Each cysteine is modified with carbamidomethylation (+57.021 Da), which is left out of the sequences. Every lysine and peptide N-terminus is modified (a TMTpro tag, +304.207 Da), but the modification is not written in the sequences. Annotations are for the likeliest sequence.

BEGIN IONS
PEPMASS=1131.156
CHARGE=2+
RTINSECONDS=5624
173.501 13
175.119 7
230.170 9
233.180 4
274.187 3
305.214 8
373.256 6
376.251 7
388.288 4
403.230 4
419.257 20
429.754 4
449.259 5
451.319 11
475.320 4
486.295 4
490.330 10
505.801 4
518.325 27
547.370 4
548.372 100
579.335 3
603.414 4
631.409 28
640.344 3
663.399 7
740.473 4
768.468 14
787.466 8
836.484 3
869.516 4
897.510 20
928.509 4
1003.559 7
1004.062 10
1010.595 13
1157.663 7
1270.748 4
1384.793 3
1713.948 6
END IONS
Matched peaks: 451.319 = y1, 548.372 = y2, 663.399 = y3, 419.257 = b1, 518.325 = b2, 631.409 = b3, 768.468 = b4, 897.510 = b5, 1010.595 = b6, 1157.663 = b7, 579.335 = b7++, 1270.748 = b8, 1384.793 = b9, 1713.948 = b12, 490.330 = a2, 603.414 = a3, 740.473 = a4, 869.516 = a5, 305.214 = tag ion
Candidates:
1) NVIHELFLNTLDPK, probability 0.99
Formula: C92[13C]14H171N21[15N]4O28
Matched intensity: 72%
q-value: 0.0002
Source protein: Acyl-CoA thioesterase 9 (Acot9, F7ETS0)
Residues: 265-278
Taxon: Rattus norvegicus
Measured neutral mass: 2260.297 Da

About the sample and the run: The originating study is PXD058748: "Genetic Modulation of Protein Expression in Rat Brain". Material from Rattus norvegicus was analysed. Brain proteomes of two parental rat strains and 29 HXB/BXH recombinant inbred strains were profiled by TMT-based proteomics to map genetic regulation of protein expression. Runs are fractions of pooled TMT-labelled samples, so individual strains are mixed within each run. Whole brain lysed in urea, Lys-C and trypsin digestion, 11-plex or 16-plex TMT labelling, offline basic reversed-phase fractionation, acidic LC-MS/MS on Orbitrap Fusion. Sample details: material: whole brain. The proteins had been digested by trypsin. Precursors were fragmented using HCD; instrument: Orbitrap Fusion.